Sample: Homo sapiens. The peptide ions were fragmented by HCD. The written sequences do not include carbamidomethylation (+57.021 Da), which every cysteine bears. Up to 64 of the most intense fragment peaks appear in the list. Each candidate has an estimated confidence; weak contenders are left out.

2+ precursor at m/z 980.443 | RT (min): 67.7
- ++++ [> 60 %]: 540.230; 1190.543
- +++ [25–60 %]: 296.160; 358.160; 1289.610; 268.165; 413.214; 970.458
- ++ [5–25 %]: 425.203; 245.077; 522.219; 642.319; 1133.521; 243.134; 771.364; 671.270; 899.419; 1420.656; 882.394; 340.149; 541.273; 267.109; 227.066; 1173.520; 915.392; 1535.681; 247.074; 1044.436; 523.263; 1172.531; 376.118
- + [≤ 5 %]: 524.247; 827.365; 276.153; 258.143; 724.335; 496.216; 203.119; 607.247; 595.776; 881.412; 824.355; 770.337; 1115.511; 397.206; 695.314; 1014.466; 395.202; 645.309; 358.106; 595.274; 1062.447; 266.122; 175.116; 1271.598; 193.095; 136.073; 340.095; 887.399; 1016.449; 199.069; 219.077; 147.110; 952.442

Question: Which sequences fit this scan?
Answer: (-17.03)-QAIEDMVGYAQETQHEK
Confidence in the match: almost certain, 99%

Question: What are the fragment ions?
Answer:
immonium Y 136.073
y1 147.110
internal DM-CO 219.077
internal ED-H2O 227.066
internal IE 243.134
internal ED 245.077
internal DM 247.074
y2-H2O 258.143
internal QH 266.122
internal HE 267.109
a3 268.165
y2 276.153
b3 296.160
internal IED-H2O 340.149
internal EDM-H2O 358.106
internal IED 358.160
internal EDM 376.118
y3-H2O 395.202
a4 397.206
y3 413.214
b4 425.203
internal ETQH 496.216
b5-H2O 522.219
y4-H2O 523.263
y4-NH3 524.247
b5 540.230
y4 541.273
y10++ 595.776
y5 642.319
y11++ 645.309
b6 671.270
b7 770.337
y6 771.364
y14-NH3++ 824.355
b8 827.365
y7-H2O 881.412
y7-NH3 882.394
y7 899.419
y8-H2O 952.442
y8 970.458
b10-NH3 1044.436
y9-H2O 1115.511
y9 1133.521
y10-H2O 1172.531
y10-NH3 1173.520
y10 1190.543
y11-H2O 1271.598
y11 1289.610
y12 1420.656
y13 1535.681

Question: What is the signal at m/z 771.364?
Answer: The peak at m/z 771.364 belongs to y6, i.e. the last 6 residues (ETQHEK), charge 1+.

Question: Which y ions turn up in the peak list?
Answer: y1, y2, y3, y4, y5, y6, y7, y8, y9, y10, y11, y12 and y13.

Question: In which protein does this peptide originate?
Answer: 26S proteasome non-ATPase regulatory subunit 1 (PSMD1, Q99460), residues 527 to 543.

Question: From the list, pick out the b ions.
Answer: b3, b4, b5, b6, b7 and b8.